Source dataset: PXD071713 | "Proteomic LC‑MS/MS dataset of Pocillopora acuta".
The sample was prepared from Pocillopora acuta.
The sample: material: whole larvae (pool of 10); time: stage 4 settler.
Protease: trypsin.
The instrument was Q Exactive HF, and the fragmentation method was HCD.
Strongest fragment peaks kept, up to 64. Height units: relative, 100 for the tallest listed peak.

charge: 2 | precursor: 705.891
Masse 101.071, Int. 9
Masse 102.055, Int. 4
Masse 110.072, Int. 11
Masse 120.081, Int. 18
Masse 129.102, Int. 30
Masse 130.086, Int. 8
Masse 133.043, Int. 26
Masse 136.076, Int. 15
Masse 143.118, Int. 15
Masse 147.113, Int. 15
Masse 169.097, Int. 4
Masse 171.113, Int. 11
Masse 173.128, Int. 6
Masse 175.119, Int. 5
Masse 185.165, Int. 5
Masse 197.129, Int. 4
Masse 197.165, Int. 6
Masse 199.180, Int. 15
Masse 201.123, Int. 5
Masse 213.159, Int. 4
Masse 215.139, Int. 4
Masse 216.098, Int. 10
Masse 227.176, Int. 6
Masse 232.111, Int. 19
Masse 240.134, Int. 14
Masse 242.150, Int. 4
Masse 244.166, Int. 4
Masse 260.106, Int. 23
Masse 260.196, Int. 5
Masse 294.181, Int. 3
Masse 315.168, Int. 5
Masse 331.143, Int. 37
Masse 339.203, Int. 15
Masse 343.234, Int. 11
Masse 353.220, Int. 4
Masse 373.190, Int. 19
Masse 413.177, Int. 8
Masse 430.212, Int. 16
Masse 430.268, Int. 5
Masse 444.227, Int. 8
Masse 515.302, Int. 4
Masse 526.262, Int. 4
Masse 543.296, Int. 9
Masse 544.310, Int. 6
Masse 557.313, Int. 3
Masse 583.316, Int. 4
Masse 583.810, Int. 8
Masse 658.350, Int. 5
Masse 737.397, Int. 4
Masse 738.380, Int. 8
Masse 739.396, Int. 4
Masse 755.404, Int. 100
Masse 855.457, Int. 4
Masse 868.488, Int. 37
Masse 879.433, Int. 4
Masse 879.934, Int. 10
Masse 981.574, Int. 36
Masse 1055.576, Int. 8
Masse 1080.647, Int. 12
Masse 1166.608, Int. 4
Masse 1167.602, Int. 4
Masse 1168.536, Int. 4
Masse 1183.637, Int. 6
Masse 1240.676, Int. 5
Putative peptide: AVC[+57.0215]VLLPNNSPVK
Match confidence: secure
Monoisotopic mass: 1409.7701 Da
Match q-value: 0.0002
Neutral mass: 1409.767 Da
What each peak is:
- y1 +K, 147.113
- y3 +PV, 343.234
- y4 +S, 430.268
- y5 +N, 544.310
- y6 +N, 658.350
- y7 +P, 755.404
- y8 +L, 868.488
- y9 +L, 981.574
- y10 +V, 1080.647
- y11 +C[+57.0215], 1240.676
- b2 +AV, 171.113
- b3 +C[+57.0215], 331.143
- b4 +V, 430.212
- b5 +L, 543.296
- y1-H2O, 129.102
- y1-NH3, 130.086
- y7-H2O, 737.397
- y7-NH3, 738.380
- a2, 143.118
- a5, 515.302
- internal VL-CO, 185.165
- internal PV, 197.129
- internal LL-CO, 199.180
- internal VL, 213.159
- internal LL, 227.176
- internal VC[+57.0215]-CO, 232.111
- internal VC[+57.0215], 260.106
- internal C[+57.0215]VL, 373.190
- internal PNNS, 413.177
- imm(C(cam)), 133.043